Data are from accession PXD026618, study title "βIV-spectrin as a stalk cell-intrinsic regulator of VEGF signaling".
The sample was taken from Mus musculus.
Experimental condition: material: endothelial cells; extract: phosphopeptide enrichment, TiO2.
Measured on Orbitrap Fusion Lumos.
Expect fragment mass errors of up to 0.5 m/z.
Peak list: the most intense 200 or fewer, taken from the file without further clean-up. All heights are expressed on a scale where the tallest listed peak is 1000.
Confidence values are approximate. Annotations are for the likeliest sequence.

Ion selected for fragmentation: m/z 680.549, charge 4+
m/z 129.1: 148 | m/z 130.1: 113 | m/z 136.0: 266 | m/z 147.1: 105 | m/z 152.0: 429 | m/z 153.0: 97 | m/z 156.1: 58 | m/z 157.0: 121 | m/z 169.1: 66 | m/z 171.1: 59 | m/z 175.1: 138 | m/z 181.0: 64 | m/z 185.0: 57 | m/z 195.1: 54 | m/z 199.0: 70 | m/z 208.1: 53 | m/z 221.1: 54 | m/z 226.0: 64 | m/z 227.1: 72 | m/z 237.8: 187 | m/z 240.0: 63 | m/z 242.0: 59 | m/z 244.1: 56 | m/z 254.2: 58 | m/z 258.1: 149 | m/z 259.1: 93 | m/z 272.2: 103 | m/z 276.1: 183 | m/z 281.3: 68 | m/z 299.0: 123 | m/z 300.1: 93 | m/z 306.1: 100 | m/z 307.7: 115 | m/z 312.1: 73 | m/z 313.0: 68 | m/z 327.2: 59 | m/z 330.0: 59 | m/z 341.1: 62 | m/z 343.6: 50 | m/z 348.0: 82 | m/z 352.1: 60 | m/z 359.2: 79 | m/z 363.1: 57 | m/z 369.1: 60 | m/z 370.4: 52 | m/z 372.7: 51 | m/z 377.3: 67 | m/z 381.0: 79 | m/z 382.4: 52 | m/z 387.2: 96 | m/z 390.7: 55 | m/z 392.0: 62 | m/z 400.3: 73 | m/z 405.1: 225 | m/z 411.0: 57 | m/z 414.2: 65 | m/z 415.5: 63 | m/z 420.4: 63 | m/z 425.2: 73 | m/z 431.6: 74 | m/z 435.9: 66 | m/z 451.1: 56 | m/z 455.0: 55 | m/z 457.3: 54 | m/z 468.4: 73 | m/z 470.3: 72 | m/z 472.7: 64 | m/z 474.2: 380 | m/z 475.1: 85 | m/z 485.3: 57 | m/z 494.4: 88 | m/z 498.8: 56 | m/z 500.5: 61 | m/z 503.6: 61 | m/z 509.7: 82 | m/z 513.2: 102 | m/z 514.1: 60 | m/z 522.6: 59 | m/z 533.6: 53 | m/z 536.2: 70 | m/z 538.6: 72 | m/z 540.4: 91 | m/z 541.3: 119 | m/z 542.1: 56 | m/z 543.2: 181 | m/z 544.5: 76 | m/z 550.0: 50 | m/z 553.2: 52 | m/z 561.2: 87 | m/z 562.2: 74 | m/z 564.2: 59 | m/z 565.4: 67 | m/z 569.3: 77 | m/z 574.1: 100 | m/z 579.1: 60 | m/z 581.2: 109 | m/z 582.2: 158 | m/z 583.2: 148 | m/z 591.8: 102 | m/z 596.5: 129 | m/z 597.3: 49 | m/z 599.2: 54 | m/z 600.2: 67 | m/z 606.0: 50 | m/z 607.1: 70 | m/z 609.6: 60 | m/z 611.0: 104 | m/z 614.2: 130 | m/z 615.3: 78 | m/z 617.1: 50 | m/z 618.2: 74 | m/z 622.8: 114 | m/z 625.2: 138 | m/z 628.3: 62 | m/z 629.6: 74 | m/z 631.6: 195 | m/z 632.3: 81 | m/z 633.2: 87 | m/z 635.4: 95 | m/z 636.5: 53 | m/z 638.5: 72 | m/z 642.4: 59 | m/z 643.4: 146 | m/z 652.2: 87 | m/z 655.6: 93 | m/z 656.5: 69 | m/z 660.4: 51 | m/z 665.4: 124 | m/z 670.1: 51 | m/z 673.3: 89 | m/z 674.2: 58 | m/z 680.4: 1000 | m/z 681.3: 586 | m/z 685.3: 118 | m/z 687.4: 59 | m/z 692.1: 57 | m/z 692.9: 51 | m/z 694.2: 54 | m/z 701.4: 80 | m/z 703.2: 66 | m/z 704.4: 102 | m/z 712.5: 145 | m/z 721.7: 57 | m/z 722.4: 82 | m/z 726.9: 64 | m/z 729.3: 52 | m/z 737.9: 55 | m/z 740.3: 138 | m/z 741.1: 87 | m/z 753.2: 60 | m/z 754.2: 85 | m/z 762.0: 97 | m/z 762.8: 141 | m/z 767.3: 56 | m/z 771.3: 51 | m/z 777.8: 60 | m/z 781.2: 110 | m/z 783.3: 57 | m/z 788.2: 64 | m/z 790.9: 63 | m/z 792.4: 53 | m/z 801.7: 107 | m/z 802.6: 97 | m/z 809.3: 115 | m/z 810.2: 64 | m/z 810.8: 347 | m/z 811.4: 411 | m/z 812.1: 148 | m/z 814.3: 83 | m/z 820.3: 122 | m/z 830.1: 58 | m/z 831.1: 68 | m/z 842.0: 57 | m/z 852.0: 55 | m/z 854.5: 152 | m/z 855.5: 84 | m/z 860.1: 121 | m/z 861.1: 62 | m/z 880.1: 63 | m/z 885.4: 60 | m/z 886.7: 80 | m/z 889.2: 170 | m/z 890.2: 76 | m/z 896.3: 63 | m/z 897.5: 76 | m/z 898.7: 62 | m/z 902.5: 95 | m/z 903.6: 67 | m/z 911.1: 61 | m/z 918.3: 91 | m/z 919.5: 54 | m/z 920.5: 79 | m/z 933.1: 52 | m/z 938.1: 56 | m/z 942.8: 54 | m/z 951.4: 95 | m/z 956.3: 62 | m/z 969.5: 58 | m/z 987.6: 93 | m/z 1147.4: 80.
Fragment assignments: 175.1 -> y1 +R, 276.1 -> y2 +T, 474.2 -> y4 +PT, 237.8 -> y4(2+), 783.3 -> y7 +AAS[+79.9663], 704.4 -> y12(2+), 811.4 -> y14(2+) +VD, 860.1 -> y15(2+) +P, 631.6 -> y17(3+) +SS, 258.1 -> b2 +TR, 740.3 -> b5 +S[+79.9663]WE, 543.2 -> y5-98, 685.3 -> y7-98, 814.3 -> y8-98, 854.5 -> y16-98(2+), 729.3 -> b6-98, 513.2 -> b4-98 or y9(2+), 475.1 -> y4 isotope
Likeliest peptide: TRS[+79.9663]WESSSPVDRPELEAAS[+79.9663]PTTR
Confidence: 85%
Could also be: T[+79.9663]RSWESSSPVDRPELEAAS[+79.9663]PTTR [10%]
Positional isomers that this scan does not fully resolve.
Modified residues: phosphorylation on S3 and phosphorylation on S19 | Molecular formula: C107H173N33O46P2 | Matched intensity: 15% | Cleavages seen: 10 of 22 | Source protein: Zinc finger C3HC-type protein 1 (Zc3hc1, Q80YV2) | Residues: 351-373 | Order not shown by the fragments: T1-R2, S3-E5, V10-D11, R12-E16, A17-S19, P20-T21